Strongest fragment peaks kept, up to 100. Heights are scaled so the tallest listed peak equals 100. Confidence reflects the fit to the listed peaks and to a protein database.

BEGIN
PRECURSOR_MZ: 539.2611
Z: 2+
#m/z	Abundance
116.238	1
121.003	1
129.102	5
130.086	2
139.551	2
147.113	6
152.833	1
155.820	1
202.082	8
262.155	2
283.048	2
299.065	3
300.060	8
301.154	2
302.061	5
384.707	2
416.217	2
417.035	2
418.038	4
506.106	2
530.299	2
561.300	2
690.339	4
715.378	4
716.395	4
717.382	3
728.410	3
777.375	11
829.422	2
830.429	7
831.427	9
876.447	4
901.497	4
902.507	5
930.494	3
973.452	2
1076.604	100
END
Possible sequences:
#1 SNVSEEGISR 0.99
Modified residues: none; Elemental formula: C42H72N14O19; Theoretical neutral mass: 1076.5098 Da; Share of listed intensity explained: 15%; Backbone bonds with an ion: 5 of 9; Precursor neutral mass: 1076.508 Da
Ion assignments:
mz,ion
202.082,b2
262.155,y2
301.154,b3
561.300,y5
690.339,y6
777.375,y7
876.447,y8
973.452,y9-NH3

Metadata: The sample material stems from Drosophila melanogaster. Sample conditions: strain: S2 cell line; material: cells; extract: anti-HA immunoprecipitate, in-gel digest. For digestion, trypsin was used. Instrument: Orbitrap Fusion Lumos. These are deconvoluted peaks, so an ion of higher charge, the precursor included, can appear at its 1+ m/z.